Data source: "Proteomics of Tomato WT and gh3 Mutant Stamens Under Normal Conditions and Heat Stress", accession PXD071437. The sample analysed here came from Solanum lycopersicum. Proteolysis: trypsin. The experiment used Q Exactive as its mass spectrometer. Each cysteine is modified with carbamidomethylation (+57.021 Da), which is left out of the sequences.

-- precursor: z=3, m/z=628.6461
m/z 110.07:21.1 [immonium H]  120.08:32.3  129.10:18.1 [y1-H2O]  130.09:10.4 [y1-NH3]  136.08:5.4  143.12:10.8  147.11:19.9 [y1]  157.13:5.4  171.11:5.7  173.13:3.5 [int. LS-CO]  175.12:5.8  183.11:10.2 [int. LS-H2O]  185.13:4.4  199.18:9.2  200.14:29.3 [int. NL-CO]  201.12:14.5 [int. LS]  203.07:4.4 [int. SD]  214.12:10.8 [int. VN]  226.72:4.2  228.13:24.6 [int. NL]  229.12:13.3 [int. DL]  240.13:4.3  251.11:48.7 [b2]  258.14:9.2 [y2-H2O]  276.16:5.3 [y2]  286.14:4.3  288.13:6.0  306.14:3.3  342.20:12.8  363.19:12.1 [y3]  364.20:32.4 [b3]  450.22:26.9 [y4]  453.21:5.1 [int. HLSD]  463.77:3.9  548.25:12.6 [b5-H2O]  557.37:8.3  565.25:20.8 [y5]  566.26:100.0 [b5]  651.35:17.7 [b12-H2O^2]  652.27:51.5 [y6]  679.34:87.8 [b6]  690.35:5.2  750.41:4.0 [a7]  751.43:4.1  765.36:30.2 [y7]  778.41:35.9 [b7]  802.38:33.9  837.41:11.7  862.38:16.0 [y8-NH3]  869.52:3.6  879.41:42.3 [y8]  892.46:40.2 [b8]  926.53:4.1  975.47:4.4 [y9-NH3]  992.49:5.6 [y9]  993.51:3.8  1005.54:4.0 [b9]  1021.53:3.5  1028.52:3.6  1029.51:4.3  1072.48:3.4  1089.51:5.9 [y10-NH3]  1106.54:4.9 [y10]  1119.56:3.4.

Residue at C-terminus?
Residue: lysine (K).

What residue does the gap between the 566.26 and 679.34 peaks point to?
It works out to 113.08, which fits leucine or isoleucine (L/I) (residue mass 113.08).

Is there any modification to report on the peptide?
Yes (acetylation on the N-terminus).

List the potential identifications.
[+42.0106]-AHLSDLVNLNLSDSSEK
Conf.: 0.90

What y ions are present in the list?
y1, y2, y3, y4, y5, y6, y7, y8, y9 and y10.